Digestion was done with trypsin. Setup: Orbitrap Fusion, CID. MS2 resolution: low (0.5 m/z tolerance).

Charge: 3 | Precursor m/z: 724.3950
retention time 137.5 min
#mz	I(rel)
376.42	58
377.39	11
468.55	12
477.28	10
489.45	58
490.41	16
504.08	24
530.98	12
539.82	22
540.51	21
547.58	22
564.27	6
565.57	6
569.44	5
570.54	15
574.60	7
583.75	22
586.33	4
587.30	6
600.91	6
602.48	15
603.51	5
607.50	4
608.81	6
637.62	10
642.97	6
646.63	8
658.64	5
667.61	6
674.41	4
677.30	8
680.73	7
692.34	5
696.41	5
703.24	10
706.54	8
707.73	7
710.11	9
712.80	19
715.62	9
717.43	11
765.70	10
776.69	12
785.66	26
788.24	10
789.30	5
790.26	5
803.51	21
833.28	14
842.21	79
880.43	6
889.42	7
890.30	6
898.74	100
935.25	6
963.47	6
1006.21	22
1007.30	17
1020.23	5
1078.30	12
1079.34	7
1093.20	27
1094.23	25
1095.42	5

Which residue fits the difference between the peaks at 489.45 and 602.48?
gap=113.03; residue=leucine or isoleucine (L/I); residue mass=113.08

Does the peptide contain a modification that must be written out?
Yep: a TMT 6/10/11-plex tag on the N-terminus and a TMT 6/10/11-plex tag on K16.

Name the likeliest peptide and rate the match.
1. (tmt)-ASPTSDFASPTYDLIK(tmt) - 0.99

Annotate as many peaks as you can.
376.42 y1; 377.39 y1 isotope; 489.45 y2; 490.41 y2 isotope; 504.08 b8++; 539.82 y7++; 547.58 b9++; 583.75 y8++; 586.33 b4; 602.48 y3; 603.51 y3 isotope; 692.34 y10++; 717.43 y4; 785.66 b13++; 788.24 b6; 789.30 b6 isotope; 842.21 b14++; 880.43 y5; 898.74 b15++; 963.47 y6-H2O

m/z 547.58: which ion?
m/z 547.58 is due to b9++, that is, the first 9 residues (ASPTSDFAS), charge 2+.

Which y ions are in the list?
y1, y2, y3, y4, y5, y7, y8 and y10.